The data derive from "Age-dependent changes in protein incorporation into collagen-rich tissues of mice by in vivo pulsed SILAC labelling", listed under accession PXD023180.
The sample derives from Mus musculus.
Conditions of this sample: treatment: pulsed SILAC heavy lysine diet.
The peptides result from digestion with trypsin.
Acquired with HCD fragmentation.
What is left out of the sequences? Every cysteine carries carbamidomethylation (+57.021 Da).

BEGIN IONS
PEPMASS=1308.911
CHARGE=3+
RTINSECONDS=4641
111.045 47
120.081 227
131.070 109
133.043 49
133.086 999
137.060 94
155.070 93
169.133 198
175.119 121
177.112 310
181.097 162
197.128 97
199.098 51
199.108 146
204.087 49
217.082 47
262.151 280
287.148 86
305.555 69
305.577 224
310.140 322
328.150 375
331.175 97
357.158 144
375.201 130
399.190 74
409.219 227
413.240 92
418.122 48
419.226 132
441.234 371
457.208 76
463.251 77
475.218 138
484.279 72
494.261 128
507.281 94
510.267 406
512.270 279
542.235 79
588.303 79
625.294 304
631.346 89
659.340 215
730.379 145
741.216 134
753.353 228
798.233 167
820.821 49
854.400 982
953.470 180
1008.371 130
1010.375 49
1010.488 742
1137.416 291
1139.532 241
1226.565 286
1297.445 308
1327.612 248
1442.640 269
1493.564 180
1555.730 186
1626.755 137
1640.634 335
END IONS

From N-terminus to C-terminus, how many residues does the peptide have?
The peptide has 34 residues.

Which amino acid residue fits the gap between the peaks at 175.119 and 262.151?
The observed gap, 87.032, agrees with the residue mass of serine (S), 87.032.

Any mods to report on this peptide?
Modifications to report: none.

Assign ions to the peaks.
854.400 y7+, 1010.488 y9+, 510.267 y4+, 328.150 internal-PTE, 441.234 internal-PTEL, 1640.634 b13+, 310.140 internal-PTE-H2O, 1297.445 b10+, 625.294 y5+, 1137.416 b9+, 1226.565 y11+, 262.151 y2+, 512.270 internal-PTELA, 1442.640 y13+, 1327.612 y12+, 1139.532 y10+, 753.353 y6+, 120.081 imm(F), 409.219 y3+, 659.340 internal-PTELAF, 169.133 internal-PV-CO, 1555.730 y14+, 953.470 y8+, 1493.564 b12+, 798.233 b6+, 181.097 internal-PT-H2O, 199.108 internal-PT, 357.158 internal-CPV, 475.218 internal-FPTE, 1626.755 y15+, 741.216 b5+, 1008.371 b8+, 175.119 y1+, 197.128 internal-PV, 133.043 a1+, 418.122 b3+, 217.082 internal-DT

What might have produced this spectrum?
CPCCYGPLECPVFPTELAFALDTSEGVTQDTFSR [secure]

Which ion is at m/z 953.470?
The peak at m/z 953.470 is assigned to y8+, which represents the last 8 residues (VTQDTFSR), charge 1+.

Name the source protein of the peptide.
Collagen alpha-3(VI) chain (Col6a3, E9PWQ3), residues 2384 to 2417.